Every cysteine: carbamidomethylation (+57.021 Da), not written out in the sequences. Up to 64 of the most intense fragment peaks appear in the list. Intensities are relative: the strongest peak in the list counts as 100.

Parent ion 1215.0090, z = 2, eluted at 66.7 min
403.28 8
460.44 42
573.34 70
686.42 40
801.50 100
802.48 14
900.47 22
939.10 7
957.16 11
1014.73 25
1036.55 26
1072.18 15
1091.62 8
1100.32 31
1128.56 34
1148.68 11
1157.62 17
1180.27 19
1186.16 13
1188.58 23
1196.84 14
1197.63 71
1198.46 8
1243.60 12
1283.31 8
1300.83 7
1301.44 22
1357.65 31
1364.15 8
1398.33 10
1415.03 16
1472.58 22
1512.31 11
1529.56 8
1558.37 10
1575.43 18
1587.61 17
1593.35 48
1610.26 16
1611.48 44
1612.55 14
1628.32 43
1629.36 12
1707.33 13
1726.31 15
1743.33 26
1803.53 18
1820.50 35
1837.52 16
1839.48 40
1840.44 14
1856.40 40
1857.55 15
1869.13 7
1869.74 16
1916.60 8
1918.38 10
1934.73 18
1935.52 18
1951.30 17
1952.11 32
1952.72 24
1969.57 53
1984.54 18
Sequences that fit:
1. DNQSDN[-17.0265]GQDDNDNNVDILGDLR (0.45)
2. DNQSDNGQ[-17.0265]DDNDNNVDILGDLR (0.25)
Measured neutral mass: 2428.003 Da
Fragment matches under the best match: 403.28 y3; 460.44 y4; 573.34 y5; 686.42 y6; 801.50 y7; 802.48 y7 isotope; 900.47 y8; 939.10 b9-H2O; 957.16 b9; 1014.73 y9; 1036.55 y19^2; 1072.18 b10; 1091.62 y20-H2O^2; 1100.32 y20^2; 1128.56 y10; 1148.68 y21-H2O^2; 1157.62 y21^2; 1186.16 b11; 1243.60 y11; 1283.31 b12-H2O; 1301.44 b12; 1357.65 y12; 1398.33 b13-NH3; 1472.58 y13; 1512.31 b14-NH3; 1529.56 b14; 1587.61 y14; 1611.48 b15-NH3; 1612.55 b15-NH3 isotope; 1628.32 b15; 1629.36 b15 isotope; 1743.33 b16; 1869.74 y17; 1952.72 b18-NH3; 1969.57 b18

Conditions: The sample was prepared from Nephila pilipes. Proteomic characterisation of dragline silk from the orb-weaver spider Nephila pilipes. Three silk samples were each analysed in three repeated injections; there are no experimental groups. Conditions of this sample: material: dragline silk. Protease: trypsin. The instrument in this experiment was LTQ Orbitrap. MS2 resolution: low (0.5 m/z tolerance).